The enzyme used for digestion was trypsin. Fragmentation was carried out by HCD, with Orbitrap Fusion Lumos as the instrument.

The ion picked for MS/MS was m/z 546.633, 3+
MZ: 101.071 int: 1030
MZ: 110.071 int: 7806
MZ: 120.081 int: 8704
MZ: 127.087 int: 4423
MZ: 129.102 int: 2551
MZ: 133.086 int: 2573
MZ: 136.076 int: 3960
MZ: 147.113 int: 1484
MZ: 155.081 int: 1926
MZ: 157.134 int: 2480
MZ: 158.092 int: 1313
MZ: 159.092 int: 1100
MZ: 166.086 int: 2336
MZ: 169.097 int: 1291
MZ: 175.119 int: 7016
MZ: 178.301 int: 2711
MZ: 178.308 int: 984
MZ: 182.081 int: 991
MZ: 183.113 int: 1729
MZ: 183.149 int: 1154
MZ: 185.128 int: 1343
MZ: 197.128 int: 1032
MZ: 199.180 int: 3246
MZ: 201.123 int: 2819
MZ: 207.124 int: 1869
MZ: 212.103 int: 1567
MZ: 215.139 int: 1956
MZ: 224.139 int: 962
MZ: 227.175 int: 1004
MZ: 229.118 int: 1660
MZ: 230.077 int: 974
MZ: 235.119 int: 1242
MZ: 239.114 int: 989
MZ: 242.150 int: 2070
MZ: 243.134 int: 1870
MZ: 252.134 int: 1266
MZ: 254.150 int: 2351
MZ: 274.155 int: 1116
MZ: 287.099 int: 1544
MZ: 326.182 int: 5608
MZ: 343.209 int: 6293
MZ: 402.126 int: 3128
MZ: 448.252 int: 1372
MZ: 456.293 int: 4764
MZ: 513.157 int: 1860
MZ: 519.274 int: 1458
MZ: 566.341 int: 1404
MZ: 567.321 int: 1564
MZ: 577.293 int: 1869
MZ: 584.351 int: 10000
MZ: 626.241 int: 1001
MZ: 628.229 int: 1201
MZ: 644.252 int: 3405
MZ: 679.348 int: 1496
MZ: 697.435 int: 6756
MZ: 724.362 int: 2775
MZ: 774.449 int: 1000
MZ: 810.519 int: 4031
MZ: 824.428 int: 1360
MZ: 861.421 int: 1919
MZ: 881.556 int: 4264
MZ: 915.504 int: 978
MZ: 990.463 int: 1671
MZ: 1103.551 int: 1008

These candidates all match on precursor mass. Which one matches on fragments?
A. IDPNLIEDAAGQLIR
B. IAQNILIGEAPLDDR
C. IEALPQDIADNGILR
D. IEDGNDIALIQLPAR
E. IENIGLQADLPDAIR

D (IEDGNDIALIQLPAR).

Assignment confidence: high
Annotated peaks: 101.071 Imm-Q; 158.092 y1-NH3; 175.119 y1; 215.139 a2; 243.134 b2; 287.099 int DGN; 326.182 y3-NH3; 343.209 y3; 402.126 int DGND; 456.293 y4; 567.321 y5-NH3; 584.351 y5; 626.241 b6-H2O; 644.252 b6; 697.435 y6; 810.519 y7; 881.556 y8